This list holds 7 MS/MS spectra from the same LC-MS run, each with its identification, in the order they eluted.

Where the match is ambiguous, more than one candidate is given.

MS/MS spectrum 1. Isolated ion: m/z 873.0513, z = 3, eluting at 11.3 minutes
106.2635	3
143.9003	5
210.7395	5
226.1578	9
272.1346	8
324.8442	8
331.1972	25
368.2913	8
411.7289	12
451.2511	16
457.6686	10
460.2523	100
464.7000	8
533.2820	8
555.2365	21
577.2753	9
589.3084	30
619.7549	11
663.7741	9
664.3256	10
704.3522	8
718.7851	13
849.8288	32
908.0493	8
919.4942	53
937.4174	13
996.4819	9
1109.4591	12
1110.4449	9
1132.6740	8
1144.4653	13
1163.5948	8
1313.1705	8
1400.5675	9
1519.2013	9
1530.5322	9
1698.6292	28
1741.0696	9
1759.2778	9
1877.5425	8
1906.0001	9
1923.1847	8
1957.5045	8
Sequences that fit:
1) DRPHASGTDGDESEEDPPEHKPSK [0.90]
Molecular formula: C106H161N33O45
Share of listed intensity explained: 64%
Assignments: 331.1972 [y3], 411.7289 [y7 2+], 919.4942 [y8], 460.2523 [y8 2+], 272.1346 [b2], 577.2753 [b5], 664.3256 [b6], 937.4174 [b9], 1109.4591 [b11], 555.2365 [b11 2+], 619.7549 [b12 2+], 1698.6292 [b16], 849.8288 [b16 2+], 451.2511 [y8-H2O 2+], 718.7851 [b14-H2O 2+], 589.3084 [int PPEHK]

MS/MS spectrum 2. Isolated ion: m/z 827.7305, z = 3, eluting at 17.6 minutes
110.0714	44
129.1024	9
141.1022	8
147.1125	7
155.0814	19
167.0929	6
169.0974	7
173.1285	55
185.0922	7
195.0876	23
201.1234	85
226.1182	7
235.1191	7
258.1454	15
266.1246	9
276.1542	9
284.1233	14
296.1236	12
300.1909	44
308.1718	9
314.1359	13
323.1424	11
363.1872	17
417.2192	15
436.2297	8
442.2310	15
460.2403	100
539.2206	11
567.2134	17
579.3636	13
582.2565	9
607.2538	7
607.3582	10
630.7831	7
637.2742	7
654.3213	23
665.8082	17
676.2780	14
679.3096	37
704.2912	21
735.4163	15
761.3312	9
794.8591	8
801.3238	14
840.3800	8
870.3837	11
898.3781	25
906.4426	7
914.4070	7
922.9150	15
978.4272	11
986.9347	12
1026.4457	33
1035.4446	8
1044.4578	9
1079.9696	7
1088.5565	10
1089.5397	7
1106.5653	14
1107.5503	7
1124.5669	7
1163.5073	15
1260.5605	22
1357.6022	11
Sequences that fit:
1) SLVLGHQSQSSPPHGEADGHPSEK [0.99]
Molecular formula: C104H161N33O38
Share of listed intensity explained: 69%
Assignments: 147.1125 [y1], 276.1542 [y2], 363.1872 [y3], 460.2403 [y4], 654.3213 [y6], 840.3800 [y8], 1026.4457 [y10], 1163.5073 [y11], 582.2565 [y11 2+], 1260.5605 [y12], 630.7831 [y12 2+], 1357.6022 [y13], 679.3096 [y13 2+], 201.1234 [b2], 300.1909 [b3], 607.3582 [b6], 735.4163 [b7], 1124.5669 [b11], 129.1024 [y1-H2O], 258.1454 [y2-H2O], 442.2310 [y4-H2O], 1106.5653 [b11-H2O], 1107.5503 [b11-NH3], 173.1285 [a2], 579.3636 [a6], 167.0929 [int GH-CO], 185.0922 [int SP], 195.0876 [int GH], 235.1191 [int PH], 266.1246 [int HQ], 296.1236 [int PSE-H2O], 308.1718 [int LGH], 314.1359 [int PSE], 436.2297 [int LGHQ], 110.0714 [H immonium]

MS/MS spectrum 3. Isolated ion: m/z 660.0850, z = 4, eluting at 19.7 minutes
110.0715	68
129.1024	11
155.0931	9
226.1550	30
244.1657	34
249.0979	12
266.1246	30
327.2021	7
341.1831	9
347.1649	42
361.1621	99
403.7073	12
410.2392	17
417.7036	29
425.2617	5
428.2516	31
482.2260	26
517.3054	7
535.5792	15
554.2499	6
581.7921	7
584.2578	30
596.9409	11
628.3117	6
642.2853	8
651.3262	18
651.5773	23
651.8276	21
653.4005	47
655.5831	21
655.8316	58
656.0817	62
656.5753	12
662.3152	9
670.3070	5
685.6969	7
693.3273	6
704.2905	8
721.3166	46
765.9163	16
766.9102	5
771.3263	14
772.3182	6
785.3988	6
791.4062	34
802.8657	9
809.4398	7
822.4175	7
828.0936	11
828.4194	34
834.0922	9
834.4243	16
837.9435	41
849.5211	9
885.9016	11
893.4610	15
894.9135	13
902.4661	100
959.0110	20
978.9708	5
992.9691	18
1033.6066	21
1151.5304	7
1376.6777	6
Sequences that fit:
1) HQFGNHIEGSPERDPSPVPKPSPK [0.99]
Molecular formula: C116H177N35O36
Share of listed intensity explained: 79%
Assignments: 244.1657 [y2], 428.2516 [y4], 653.4005 [y6], 327.2021 [y6 2+], 849.5211 [y8], 425.2617 [y8 2+], 1033.6066 [y10], 517.3054 [y10 2+], 765.9163 [y14 2+], 809.4398 [y15 2+], 837.9435 [y16 2+], 902.4661 [y17 2+], 959.0110 [y18 2+], 791.4062 [y22 3+], 834.0922 [y23 3+], 266.1246 [b2], 584.2578 [b5], 721.3166 [b6], 361.1621 [b6 2+], 417.7036 [b7 2+], 482.2260 [b8 2+], 554.2499 [b10 2+], 802.8657 [b14 2+], 535.5792 [b14 3+], 894.9135 [b16 2+], 596.9409 [b16 3+], 992.9691 [b18 2+], 662.3152 [b18 3+], 129.1024 [y1-H2O], 226.1550 [y2-H2O], 410.2392 [y4-H2O], 893.4610 [y17-H2O 2+], 249.0979 [b2-NH3], 704.2905 [b6-NH3], 885.9016 [b16-H2O 2+], 693.3273 [a6], 655.5831 [precursor-H2O 4+], 655.8316 [precursor-NH3 4+], 110.0715 [H immonium], 656.0817 [precursor-NH3 4+ 13C], 834.4243 [y23 3+ 13C]

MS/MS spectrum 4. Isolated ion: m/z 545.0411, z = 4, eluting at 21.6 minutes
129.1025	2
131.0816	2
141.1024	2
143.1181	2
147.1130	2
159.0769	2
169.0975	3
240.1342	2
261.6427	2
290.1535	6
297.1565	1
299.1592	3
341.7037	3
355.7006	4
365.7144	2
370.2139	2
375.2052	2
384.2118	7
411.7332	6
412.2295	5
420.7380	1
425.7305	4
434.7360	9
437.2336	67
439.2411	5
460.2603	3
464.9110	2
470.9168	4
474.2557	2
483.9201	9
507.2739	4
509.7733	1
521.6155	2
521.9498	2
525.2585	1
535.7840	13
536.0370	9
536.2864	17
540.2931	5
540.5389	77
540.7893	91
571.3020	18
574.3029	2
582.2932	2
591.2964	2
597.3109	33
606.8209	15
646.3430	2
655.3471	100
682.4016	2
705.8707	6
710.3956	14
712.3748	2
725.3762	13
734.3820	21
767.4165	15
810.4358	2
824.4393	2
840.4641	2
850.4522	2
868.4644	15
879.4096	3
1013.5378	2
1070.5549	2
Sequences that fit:
1) RGPGATGIGTPAAGPGEERVGAAK [0.99]
Molecular formula: C91H153N31O31
Share of listed intensity explained: 91%
Assignments: 147.1130 [y1], 365.7144 [y7 2+], 1013.5378 [y10], 507.2739 [y10 2+], 1070.5549 [y11], 535.7840 [y11 2+], 571.3020 [y12 2+], 606.8209 [y13 2+], 655.3471 [y14 2+], 437.2336 [y14 3+], 705.8707 [y15 2+], 470.9168 [y15 3+], 734.3820 [y16 2+], 439.2411 [b5], 540.2931 [b6], 597.3109 [b7], 299.1592 [b7 2+], 710.3956 [b8], 355.7006 [b8 2+], 767.4165 [b9], 384.2118 [b9 2+], 868.4644 [b10], 434.7360 [b10 2+], 129.1025 [y1-H2O], 646.3430 [y14-H2O 2+], 725.3762 [y16-H2O 2+], 810.4358 [y18-H2O 2+], 261.6427 [b6-H2O 2+], 290.1535 [b7-H2O 2+], 375.2052 [b9-H2O 2+], 850.4522 [b10-H2O], 425.7305 [b10-H2O 2+], 474.2557 [b11-H2O 2+], 509.7733 [b12-H2O 2+], 574.3029 [b14-NH3 2+], 682.4016 [a8], 840.4641 [a10], 540.5389 [precursor-H2O 4+], 540.7893 [precursor-NH3 4+], 131.0816 [int TG-CO], 141.1024 [int PA-CO], 159.0769 [int TG], 169.0975 [int PA], 240.1342 [int PAA], 297.1565 [int PAAG], 536.2864 [y11 2+ 13C]

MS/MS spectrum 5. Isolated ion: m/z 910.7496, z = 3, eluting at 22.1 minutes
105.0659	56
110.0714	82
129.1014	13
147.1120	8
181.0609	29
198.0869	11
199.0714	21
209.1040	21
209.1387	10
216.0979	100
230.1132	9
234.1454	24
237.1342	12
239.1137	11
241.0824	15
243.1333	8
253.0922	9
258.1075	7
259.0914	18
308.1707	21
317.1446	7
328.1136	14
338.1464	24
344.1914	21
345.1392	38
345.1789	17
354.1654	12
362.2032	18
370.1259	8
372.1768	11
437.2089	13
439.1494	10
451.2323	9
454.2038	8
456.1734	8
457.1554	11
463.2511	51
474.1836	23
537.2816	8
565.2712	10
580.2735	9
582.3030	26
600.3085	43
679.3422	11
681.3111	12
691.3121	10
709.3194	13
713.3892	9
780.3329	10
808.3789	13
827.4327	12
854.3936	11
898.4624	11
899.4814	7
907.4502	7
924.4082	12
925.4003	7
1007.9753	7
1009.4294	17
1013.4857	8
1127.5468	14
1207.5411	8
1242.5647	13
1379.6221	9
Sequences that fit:
1) SQEELEAHVVNDHDNDANIHTQSK [0.99]
Molecular formula: C111H172N36O45
Share of listed intensity explained: 79%
Assignments: 147.1120 [y1], 234.1454 [y2], 362.2032 [y3], 463.2511 [y4], 600.3085 [y5], 713.3892 [y6], 827.4327 [y7], 898.4624 [y8], 1013.4857 [y9], 1127.5468 [y10], 1242.5647 [y11], 1379.6221 [y12], 854.3936 [y15 2+], 1007.9753 [y18 2+], 216.0979 [b2], 345.1392 [b3], 474.1836 [b4], 924.4082 [b8], 1009.4294 [b18 2+], 129.1014 [y1-H2O], 344.1914 [y3-H2O], 345.1789 [y3-NH3], 582.3030 [y5-H2O], 681.3111 [y12-H2O 2+], 198.0869 [b2-H2O], 199.0714 [b2-NH3], 328.1136 [b3-NH3], 456.1734 [b4-H2O], 457.1554 [b4-NH3], 317.1446 [a3], 209.1040 [int AH], 209.1387 [int HV-CO], 230.1132 [int TQ], 237.1342 [int HV], 239.1137 [int HT], 241.0824 [int EE-H2O], 243.1333 [int EL], 253.0922 [int DH], 258.1075 [int QE], 259.0914 [int EE], 308.1707 [int AHV], 338.1464 [int EAH], 354.1654 [int EEL-H2O], 372.1768 [int EEL], 451.2323 [int LEAH], 454.2038 [int HTQS], 110.0714 [H immonium]

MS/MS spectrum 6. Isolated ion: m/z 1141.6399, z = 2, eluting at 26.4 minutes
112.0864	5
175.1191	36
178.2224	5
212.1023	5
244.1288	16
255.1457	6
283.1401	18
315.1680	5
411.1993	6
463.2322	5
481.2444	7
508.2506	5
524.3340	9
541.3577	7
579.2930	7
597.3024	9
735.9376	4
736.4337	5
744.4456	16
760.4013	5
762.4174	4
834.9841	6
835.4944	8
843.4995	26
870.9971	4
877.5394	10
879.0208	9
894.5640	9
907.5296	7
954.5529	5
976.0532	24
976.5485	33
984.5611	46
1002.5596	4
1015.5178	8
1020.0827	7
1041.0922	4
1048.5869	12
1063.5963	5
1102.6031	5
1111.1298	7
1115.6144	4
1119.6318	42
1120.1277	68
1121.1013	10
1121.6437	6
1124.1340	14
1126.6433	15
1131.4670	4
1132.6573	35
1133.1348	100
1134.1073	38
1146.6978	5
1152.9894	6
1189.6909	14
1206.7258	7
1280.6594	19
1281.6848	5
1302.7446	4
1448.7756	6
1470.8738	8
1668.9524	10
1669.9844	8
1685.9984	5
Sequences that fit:
1) SVGAPGGAPTPALGPSAPQKPLRR [0.99]
Molecular formula: C100H168N32O29
Share of listed intensity explained: 61%
Assignments: 175.1191 [y1], 541.3577 [y4], 894.5640 [y7], 1206.7258 [y11], 744.4456 [y14 2+], 1685.9984 [y16], 843.4995 [y16 2+], 879.0208 [y17 2+], 907.5296 [y18 2+], 984.5611 [y20 2+], 1020.0827 [y21 2+], 1048.5869 [y22 2+], 244.1288 [b3], 315.1680 [b4], 597.3024 [b8], 976.5485 [b22 2+], 524.3340 [y4-NH3], 877.5394 [y7-NH3], 1189.6909 [y11-NH3], 1302.7446 [y12-NH3], 1470.8738 [y14-NH3], 735.9376 [y14-NH3 2+], 1668.9524 [y16-NH3], 834.9841 [y16-NH3 2+], 976.0532 [y20-NH3 2+], 508.2506 [b7-H2O], 579.2930 [b8-H2O], 1132.6573 [precursor-H2O 2+], 1133.1348 [precursor-NH3 2+], 212.1023 [int PGG], 283.1401 [int GAPG], 481.2444 [int PSAPQ], 112.0864 [R-NH3 immonium], 736.4337 [y14-NH3 2+ 13C]

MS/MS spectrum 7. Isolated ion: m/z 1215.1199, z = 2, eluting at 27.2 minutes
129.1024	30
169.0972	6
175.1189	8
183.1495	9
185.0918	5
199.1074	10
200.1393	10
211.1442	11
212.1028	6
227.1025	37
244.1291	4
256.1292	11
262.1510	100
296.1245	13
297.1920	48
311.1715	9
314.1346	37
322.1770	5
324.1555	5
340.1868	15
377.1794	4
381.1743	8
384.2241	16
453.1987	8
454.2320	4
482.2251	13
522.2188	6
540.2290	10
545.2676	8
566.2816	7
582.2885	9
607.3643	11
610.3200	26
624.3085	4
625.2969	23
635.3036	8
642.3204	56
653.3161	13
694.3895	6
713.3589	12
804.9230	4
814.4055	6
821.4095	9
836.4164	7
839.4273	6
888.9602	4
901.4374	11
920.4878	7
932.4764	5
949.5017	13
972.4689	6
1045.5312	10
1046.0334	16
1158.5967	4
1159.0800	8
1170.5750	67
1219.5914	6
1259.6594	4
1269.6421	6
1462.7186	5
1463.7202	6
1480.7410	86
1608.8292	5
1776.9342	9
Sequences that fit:
1) IPEPESPAKPNVPTASTAPPADSR [0.99]
Molecular formula: C105H169N29O37
Share of listed intensity explained: 88%
Assignments: 175.1189 [y1], 262.1510 [y2], 377.1794 [y3], 545.2676 [y5], 642.3204 [y6], 713.3589 [y7], 814.4055 [y8], 901.4374 [y9], 972.4689 [y10], 1170.5750 [y12], 1269.6421 [y13], 1480.7410 [y15], 1608.8292 [y16], 804.9230 [y16 2+], 1776.9342 [y18], 888.9602 [y18 2+], 932.4764 [y19 2+], 1045.5312 [y21 2+], 211.1442 [b2], 340.1868 [b3], 566.2816 [b5], 653.3161 [b6], 821.4095 [b8], 949.5017 [b9], 1259.6594 [b12], 624.3085 [y6-H2O], 625.2969 [y6-NH3], 1462.7186 [y15-H2O], 1463.7202 [y15-NH3], 322.1770 [b3-H2O], 635.3036 [b6-H2O], 183.1495 [a2], 169.0972 [int PA], 185.0918 [int SP], 199.1074 [int PT], 200.1393 [int AK], 212.1028 [int PN], 227.1025 [int PE], 256.1292 [int SPA], 296.1245 [int PES-H2O], 297.1920 [int PAK], 311.1715 [int PNV], 314.1346 [int PES], 324.1555 [int PEP], 381.1743 [int PPAD], 384.2241 [int SPAK], 453.1987 [int PEPE], 482.2251 [int PESPA], 540.2290 [int PEPES], 610.3200 [int PESPAK], 1046.0334 [y21 2+ 13C]

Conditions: Frag. method: HCD. Material: synthetic peptides.